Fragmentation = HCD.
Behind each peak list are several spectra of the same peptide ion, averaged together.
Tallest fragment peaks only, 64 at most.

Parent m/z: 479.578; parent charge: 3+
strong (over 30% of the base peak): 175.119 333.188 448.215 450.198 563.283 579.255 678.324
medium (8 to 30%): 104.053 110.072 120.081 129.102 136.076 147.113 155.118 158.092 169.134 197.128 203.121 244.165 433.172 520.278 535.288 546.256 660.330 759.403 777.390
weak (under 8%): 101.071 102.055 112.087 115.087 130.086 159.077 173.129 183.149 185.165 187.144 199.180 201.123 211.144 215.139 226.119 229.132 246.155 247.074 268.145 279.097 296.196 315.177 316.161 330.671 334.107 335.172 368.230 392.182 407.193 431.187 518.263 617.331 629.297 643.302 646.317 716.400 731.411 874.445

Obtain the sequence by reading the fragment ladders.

With a charge of 3+, the precursor at m/z 479.578 amounts to 1435.712 Da as a neutral molecule.

The y ladder begins at 19.018 (water plus a proton) and is read from the C-terminus:
y1 175.119: +156.101 = R
y2 246.155: +71.036 = A
y3 333.188: +87.033 = S
y4 448.215: +115.027 = D
y5 579.255: +131.040 = M
y6 678.324: +99.069 = V
y7 777.390: +99.066 = V
y8 874.445: +97.055 = P
How far from the last y ion to MH+? 562.27 = an unassigned stretch

b series from the N-terminal end, starting value H+ (1.007):
b? 335.172: +334.165 = an unassigned stretch
b? 450.198: +115.026 = D
b? 563.283: +113.085 = L/I
b? 660.330: +97.047 = P
b? 759.403: +99.073 = V

These singly charged ions give only part of the sequence: (334.165 Da)DLPVVMDSAR. Mass does not tell L from I, so L stands for either.

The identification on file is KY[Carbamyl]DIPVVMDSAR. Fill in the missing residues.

334.165: KY[Carbamyl], 334.164 by calculation
Its calculated mass is 1435.713 Da, and the precursor gives 1435.712.

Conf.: very strong, 99%
Fragment matches: 104.05 is M immonium, 112.09 is R-NH3 immonium, 136.08 is Y immonium, 158.09 is y1-NH3, 159.08 is internal SA, 169.13 is internal PV-CO, 175.12 is y1, 183.15 is internal IP-CO, 197.13 is internal PV, 211.14 is internal IP, 229.13 is y2-NH3, 246.16 is y2, 247.07 is internal MD, 296.20 is internal PVV, 315.18 is y3-H2O, 316.16 is y3-NH3, 330.67 is b5^2, 333.19 is y3, 334.11 is internal MDS, 335.17 is b2, 431.19 is y4-NH3, 433.17 is b3-NH3, 448.22 is y4, 450.20 is b3, 535.29 is a4, 546.26 is b4-NH3, 563.28 is b4, 579.26 is y5, 629.30 is internal PVVMDS, 643.30 is b5-NH3, 660.33 is b5, 678.32 is y6, 731.41 is a6, 759.40 is b6, 777.39 is y7, 874.45 is y8